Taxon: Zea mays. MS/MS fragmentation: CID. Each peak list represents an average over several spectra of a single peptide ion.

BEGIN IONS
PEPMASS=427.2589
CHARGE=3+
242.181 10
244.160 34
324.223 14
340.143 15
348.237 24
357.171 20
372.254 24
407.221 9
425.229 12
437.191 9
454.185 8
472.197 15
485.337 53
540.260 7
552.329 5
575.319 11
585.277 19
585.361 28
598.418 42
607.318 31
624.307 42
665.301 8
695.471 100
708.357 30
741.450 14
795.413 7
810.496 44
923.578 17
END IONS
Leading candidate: LNELDPLLKPK - confident
PTMs: none; Elemental formula: C59H102N14O17; Bonds covered: 7 of 10; Residues the ladder does not order: L1-E3, P10-K11
Peaks accounted for: 242.18 [internal LK], 244.16 [y2], 324.22 [internal PLL], 340.14 [b3-NH3], 348.24 [y6^2], 357.17 [b3], 372.25 [y3], 472.20 [internal NELD], 485.34 [y4], 575.32 [y10-NH3^2], 585.28 [b5], 598.42 [y5], 665.30 [b6-NH3], 695.47 [y6], 795.41 [b7], 810.50 [y7], 923.58 [y8]